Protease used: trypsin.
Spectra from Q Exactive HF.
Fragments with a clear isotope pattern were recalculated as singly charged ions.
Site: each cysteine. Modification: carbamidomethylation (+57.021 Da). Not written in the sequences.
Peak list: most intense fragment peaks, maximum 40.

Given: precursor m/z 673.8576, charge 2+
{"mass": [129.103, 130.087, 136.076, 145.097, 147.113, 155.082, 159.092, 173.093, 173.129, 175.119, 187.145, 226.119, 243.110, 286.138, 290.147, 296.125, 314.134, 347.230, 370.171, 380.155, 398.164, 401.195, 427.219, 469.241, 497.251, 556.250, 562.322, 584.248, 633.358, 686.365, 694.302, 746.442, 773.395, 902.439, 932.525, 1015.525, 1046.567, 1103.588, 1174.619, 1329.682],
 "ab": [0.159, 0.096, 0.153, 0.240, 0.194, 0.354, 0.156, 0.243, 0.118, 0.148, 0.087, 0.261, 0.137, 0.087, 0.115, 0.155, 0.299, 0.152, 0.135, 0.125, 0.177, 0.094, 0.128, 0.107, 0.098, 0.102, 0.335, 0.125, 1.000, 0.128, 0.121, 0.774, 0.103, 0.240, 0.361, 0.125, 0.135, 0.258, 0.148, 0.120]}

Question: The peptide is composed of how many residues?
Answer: A total of 13 residues.

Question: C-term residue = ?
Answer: Lysine, symbol K.

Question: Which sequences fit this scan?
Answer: ATAGNWIASQTVK (confidence 0.99)

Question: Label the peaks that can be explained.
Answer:
y1-H2O	129.10
y1-NH3	130.09
a2	145.10
y1	147.11
b2-H2O	155.08
W immonium	159.09
b2	173.09
b3-H2O	226.12
int AGN	243.11
y3	347.23
b5-NH3	398.16
y5	562.32
b6-NH3	584.25
y6	633.36
y7	746.44
y8	932.53
y9	1046.57
y10	1103.59
y11	1174.62

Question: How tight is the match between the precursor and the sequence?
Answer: Against the calculated m/z of 673.8568, the error is +1.2 ppm.